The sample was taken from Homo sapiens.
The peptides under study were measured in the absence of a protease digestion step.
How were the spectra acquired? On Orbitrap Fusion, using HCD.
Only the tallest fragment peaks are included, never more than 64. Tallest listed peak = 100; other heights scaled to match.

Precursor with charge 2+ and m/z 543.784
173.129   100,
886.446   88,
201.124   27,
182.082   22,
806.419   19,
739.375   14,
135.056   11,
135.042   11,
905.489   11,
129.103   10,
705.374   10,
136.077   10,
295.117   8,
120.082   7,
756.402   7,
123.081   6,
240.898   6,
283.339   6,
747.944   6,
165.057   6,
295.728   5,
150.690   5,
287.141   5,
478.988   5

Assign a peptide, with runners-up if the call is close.
TVFSRSQVY (very high, 98%)

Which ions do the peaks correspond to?
173.13,a2
886.45,y7
201.12,b2
182.08,y1
806.42,b7
739.38,y6
905.49,b8
136.08,Imm-Y
120.08,Imm-F